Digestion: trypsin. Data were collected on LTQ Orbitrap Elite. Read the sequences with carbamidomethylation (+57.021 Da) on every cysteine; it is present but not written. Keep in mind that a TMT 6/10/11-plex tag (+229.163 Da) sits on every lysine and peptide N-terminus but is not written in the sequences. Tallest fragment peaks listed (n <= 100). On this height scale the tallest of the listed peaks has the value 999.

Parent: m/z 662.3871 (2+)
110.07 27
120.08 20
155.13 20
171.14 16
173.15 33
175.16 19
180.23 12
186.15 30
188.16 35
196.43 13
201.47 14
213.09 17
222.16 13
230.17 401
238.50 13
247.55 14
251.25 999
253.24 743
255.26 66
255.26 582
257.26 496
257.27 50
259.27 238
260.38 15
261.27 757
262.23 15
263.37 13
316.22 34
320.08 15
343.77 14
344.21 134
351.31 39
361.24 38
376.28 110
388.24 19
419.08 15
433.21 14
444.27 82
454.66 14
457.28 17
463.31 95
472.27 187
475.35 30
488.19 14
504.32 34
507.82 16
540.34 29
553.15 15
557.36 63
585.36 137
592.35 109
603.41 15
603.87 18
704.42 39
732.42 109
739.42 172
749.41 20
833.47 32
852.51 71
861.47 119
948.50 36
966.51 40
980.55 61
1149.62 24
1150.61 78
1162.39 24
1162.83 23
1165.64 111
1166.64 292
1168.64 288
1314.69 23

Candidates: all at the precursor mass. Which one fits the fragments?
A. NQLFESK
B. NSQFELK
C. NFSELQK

A, NQLFESK. Number of matched b and y ions: 12 for A, 4 for B and 4 for C.

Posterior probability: 99%
Peak assignments: [(120.08, "imm. F"), (230.17, "whole tag"), (316.22, "a1"), (344.21, "b1"), (376.28, "y1"), (444.27, "a2"), (463.31, "y2"), (472.27, "b2"), (557.36, "a3"), (585.36, "b3"), (592.35, "y3"), (704.42, "a4"), (732.42, "b4"), (739.42, "y4"), (833.47, "a5"), (852.51, "y5"), (861.47, "b5"), (948.50, "b6"), (980.55, "y6")]